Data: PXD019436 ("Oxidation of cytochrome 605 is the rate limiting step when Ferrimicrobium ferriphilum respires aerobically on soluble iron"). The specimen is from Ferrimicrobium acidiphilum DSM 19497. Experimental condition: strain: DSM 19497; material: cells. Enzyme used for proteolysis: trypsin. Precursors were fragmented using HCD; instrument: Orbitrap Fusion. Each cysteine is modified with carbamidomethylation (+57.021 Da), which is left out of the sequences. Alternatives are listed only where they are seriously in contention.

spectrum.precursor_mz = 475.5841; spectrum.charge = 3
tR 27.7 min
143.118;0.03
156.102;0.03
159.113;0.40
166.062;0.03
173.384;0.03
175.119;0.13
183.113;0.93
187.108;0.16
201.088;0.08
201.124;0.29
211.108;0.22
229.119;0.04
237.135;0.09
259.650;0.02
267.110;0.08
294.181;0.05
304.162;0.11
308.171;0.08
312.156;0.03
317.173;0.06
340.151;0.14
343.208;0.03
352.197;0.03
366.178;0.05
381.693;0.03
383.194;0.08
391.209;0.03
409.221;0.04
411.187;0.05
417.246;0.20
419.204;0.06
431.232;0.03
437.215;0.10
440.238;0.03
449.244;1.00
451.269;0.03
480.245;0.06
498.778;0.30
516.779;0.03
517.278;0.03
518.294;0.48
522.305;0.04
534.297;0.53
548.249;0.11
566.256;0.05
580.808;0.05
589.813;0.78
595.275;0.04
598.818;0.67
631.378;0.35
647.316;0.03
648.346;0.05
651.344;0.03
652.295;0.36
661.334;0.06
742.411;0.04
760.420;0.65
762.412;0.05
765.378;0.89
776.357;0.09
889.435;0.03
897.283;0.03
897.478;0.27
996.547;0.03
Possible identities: {"EVEAVHEITLER": "firm"}
Calculated mass: 1423.7307 Da
Intensity explained: 64%
Bonds covered: 11 of 11
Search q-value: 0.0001
Precursor neutral mass: 1423.730 Da
Specificity: one end was not made by the enzyme
Fragment ions: 175.119: y1+ | 201.088: internal EA | 201.124: a2+ | 211.108: b2-H2O+ | 229.119: b2+ | 237.135: internal VH | 259.650: y4++ | 267.110: internal HE | 304.162: y2+ | 308.171: internal AVH | 340.151: b3-H2O+ | 366.178: internal VHE | 411.187: b4-H2O+ | 417.246: y3+ | 437.215: internal EAVH | 440.238: y7-H2O++ | 449.244: y7++ | 498.778: y8++ | 518.294: y4+ | 534.297: y9++ | 589.813: y10-H2O++ | 598.818: y10++ | 631.378: y5+ | 647.316: b6-H2O+ | 648.346: y11++ | 742.411: y6-H2O+ | 760.420: y6+ | 776.357: b7-H2O+ | 889.435: b8-H2O+ | 897.478: y7+ | 996.547: y8+